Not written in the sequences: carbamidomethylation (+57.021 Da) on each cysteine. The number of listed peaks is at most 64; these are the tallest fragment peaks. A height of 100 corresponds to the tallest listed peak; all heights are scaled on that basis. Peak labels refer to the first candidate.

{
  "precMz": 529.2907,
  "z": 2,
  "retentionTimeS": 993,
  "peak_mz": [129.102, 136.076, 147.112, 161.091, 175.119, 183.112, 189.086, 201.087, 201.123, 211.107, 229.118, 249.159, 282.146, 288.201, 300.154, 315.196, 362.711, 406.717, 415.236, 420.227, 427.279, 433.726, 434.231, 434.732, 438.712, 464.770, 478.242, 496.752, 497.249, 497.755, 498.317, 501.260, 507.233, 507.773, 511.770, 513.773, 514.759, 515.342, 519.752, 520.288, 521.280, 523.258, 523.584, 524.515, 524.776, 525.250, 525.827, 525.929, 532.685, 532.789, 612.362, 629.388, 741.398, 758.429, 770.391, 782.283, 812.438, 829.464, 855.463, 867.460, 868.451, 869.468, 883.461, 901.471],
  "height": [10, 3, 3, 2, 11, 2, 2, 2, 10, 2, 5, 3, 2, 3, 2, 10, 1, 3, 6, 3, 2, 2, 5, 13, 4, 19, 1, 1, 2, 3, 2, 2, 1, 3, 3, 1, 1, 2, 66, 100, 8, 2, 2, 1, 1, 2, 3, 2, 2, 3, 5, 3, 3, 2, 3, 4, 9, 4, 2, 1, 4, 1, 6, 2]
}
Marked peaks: 175.119: y1, 288.201: y2, 515.342: y4, 629.388: y5, 315.196: y5^2, 758.429: y6, 829.464: y7, 415.236: y7^2, 464.770: y8^2, 229.118: b2, 300.154: b3, 883.461: b8, 427.279: y3-NH3, 498.317: y4-NH3, 612.362: y5-NH3, 741.398: y6-NH3, 812.438: y7-NH3, 406.717: y7-NH3^2, 211.107: b2-H2O, 282.146: b3-H2O, 433.726: b8-NH3^2, 201.123: a2, 855.463: a8, 520.288: parent-H2O^2, 201.087: int(AE)
Leading candidate: EVAENARLR
Est. probability: 0.99
Alternatives: -
Mods: none | Precursor error: -0.7 ppm | Matched intensity: 55% | Precursor neutral mass: 1056.567 Da | Residues whose order the peaks leave open: A6-R7

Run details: Experimental condition: run type: standard. Method used for fragmentation: HCD. These are synthetic peptides, not a digest.